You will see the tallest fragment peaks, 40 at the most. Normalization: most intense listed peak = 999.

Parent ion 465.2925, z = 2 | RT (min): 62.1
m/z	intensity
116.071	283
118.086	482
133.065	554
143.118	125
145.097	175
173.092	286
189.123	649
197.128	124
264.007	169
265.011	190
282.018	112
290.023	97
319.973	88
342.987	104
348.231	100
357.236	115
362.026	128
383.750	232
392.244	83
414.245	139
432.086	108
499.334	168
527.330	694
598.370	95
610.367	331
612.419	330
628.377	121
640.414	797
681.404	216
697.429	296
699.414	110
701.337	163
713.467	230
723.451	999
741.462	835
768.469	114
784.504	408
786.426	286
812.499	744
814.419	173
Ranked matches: {"GRSIILTAV": "firm"}
Formula: C41H76N12O12
Precursor mass error: -0.1 ppm
Intensity explained: 61%
Backbone bonds with an ion: 5 of 8
Observed mass: 928.570 Da
Residues the ladder does not order: G1-I4
Explained peaks: 118.086 (y(1)), 189.123 (y(2)), 414.245 (b(4)), 527.330 (b(5)), 640.414 (b(6)), 741.462 (b(7)), 812.499 (b(8)), 723.451 (b(7)-H2O), 499.334 (a(5)), 612.419 (a(6)), 713.467 (a(7)), 784.504 (a(8)), 145.097 (int. TA-CO), 173.092 (int. TA)

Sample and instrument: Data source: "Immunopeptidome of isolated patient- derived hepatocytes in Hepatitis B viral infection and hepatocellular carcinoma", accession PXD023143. Species sampled: Homo sapiens. Conditions of this sample: extract: HLA-I bound peptides (immunoprecipitation). The peptides under study were measured in the absence of a protease digestion step. Acquisition details: instrument Orbitrap Fusion Lumos, fragmentation HCD.